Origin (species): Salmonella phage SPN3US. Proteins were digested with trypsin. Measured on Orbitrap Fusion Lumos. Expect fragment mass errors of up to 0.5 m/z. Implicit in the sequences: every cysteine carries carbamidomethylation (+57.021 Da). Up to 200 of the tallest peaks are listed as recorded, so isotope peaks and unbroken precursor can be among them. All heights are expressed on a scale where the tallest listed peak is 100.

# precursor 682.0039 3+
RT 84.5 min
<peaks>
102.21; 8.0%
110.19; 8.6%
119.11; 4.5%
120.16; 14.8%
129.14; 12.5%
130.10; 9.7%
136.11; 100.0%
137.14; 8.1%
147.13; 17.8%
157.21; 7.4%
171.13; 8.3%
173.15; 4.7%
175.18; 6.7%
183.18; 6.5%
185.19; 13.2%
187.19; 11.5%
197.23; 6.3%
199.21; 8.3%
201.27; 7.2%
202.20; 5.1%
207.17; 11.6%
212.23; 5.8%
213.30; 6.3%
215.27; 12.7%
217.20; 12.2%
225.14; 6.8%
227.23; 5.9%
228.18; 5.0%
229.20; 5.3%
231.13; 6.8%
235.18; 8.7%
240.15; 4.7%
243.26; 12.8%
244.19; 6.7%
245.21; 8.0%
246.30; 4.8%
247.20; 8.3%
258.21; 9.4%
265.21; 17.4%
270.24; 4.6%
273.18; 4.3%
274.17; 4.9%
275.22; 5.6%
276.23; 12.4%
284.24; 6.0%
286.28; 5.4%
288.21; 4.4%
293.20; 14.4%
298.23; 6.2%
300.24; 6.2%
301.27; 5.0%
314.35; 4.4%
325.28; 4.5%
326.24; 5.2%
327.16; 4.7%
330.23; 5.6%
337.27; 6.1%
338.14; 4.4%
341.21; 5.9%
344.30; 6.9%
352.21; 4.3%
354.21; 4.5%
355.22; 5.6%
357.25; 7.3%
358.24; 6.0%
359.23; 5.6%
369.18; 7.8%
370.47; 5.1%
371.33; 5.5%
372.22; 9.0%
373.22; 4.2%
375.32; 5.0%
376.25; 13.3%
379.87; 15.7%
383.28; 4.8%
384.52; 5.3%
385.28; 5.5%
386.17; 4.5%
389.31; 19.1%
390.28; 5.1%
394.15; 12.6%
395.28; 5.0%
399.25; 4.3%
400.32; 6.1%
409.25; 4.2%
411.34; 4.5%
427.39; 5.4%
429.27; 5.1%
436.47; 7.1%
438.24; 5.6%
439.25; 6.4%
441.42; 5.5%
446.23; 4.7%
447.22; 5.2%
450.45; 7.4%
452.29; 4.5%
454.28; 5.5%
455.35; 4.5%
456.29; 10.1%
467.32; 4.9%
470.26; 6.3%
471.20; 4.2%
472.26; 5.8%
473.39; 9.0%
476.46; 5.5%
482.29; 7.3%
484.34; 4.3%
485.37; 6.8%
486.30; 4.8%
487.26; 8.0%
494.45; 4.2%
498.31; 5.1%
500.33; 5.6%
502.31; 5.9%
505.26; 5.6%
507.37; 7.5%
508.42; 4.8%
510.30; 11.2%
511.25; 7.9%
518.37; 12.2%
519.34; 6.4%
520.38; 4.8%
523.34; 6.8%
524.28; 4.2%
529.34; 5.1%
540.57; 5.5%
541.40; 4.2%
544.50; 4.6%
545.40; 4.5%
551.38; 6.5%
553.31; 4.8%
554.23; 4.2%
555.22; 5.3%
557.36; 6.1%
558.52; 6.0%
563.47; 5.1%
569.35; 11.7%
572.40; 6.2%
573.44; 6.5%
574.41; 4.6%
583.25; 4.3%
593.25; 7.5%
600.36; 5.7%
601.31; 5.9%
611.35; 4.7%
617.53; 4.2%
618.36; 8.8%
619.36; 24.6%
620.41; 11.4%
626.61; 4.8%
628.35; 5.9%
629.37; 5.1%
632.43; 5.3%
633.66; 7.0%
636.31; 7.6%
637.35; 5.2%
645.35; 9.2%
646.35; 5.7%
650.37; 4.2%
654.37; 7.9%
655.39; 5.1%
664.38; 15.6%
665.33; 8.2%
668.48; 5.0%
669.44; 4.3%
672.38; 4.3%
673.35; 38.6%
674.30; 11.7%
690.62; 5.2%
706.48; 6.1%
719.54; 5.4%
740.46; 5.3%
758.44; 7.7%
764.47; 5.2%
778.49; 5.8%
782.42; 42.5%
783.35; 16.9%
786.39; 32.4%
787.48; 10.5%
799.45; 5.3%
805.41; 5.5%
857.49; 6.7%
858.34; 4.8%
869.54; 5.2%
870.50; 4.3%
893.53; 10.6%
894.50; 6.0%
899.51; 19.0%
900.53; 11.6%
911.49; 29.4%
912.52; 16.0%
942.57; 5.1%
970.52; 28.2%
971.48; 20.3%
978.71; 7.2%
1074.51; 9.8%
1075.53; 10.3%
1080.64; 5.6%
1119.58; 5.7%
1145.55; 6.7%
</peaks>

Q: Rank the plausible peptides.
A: TGDVHYILAYEYTELEK [0.98]

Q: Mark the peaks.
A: imm(H) = 110.19, y1-H2O = 129.14, imm(Y) = 136.11, y1 = 147.13, y2-H2O = 258.21, b3 = 274.17, y2 = 276.23, y3-NH3 = 372.22, y3 = 389.31, y3 M+1 = 390.28, y7^2 = 456.29, b5 = 510.30, y4 = 518.37, y5 = 619.36, y5 M+1 = 620.41, a6 = 645.35, b6 = 673.35, b6 M+1 = 674.30, y6 = 782.42, y6 M+1 = 783.35, b7 = 786.39, b7 M+1 = 787.48, b8 = 899.51, b8 M+1 = 900.53, y7 = 911.49, y7 M+1 = 912.52, b9 = 970.52, b9 M+1 = 971.48, y8 = 1074.51, y9 = 1145.55

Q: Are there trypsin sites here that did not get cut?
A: Missed cleavages: none.

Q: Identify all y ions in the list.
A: y1, y2, y3, y4, y5, y6, y7, y8 and y9.

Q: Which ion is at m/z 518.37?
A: m/z: 518.37 | Ion: y4 | Description: the last 4 residues (ELEK), charge 1+

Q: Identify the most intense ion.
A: At m/z 136.11 the ion is imm(Y), which denotes the immonium ion of tyrosine.